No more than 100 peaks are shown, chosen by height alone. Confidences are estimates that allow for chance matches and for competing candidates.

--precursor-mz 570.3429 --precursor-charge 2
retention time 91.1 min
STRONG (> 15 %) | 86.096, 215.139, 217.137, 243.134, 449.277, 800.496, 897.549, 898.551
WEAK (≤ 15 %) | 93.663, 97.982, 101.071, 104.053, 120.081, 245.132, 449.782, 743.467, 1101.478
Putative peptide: IEPGQTLIIR [90%]
Molecular formula: C51H90N14O15; Calculated monoisotopic mass: 1138.6710 Da; Precursor mass error: +0.2 ppm; Intensity explained: 80%; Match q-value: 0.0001; Protein: 32 kDa beta-galactoside-binding lectin lec-3 (lec-3, Q09581); Location: 19-28; Protein's organism: Caenorhabditis elegans; Observed mass: 1138.671 Da
Annotated peaks:
86.096  L/I immonium
449.277  y8^2+
897.549  y8
800.496  y7
215.139  a2
898.551  y8 M+1
243.134  b2
449.782  y8^2+ M+1
743.467  y6
101.071  Q immonium

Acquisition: The sample was prepared from Caenorhabditis elegans. The sample: material: whole animals, neuronal proteins labelled by TurboID; genotype: pkc-1(nj3) loss of function; pan-neuronal TurboID; time: young adult; extract: streptavidin-enriched proteins, total peptides. The protease used was trypsin. Acquisition details: instrument Q Exactive HF, fragmentation HCD.